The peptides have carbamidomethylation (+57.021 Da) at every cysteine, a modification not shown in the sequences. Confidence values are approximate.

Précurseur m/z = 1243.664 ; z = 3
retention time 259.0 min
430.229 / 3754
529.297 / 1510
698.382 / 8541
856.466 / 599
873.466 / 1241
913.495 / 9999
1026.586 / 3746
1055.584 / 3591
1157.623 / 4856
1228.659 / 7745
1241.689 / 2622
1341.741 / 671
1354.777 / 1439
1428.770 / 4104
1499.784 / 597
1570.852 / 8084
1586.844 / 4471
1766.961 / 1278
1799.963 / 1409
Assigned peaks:
y4 430.229
y5 +V 529.297
y8 +DVI 856.466
y9 +G 913.495
y10 +L 1026.586
y11 +M 1157.623
y12 +A 1228.659
y13 +L 1341.741
y14 +S 1428.770
y16 +SA 1586.844
y19 +GGV 1799.963
b6 698.382
b9 +PFI 1055.584
b11 +SV 1241.689
b12 +L 1354.777
b14 +TD 1570.852
b16 +PV 1766.961
Peptide candidates:
  LREEGIPFISVLTDPVYGGVSASLAMLGDVIVGEPK, 50%
  LREEGLPFISVLTDPVYGGVSASLAMLGDVIVGEPK, 50%

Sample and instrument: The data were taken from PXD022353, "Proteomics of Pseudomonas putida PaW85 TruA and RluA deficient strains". Sample source (organism): Pseudomonas putida KT2440. Conditions of this sample: strain: PaW85 (KT2440 isogenic); material: whole cells; genotype: rluA deletion; medium: M9 glucose + casamino acids; time: mid-log phase. Digest: trypsin. Instrument used: LTQ Orbitrap XL.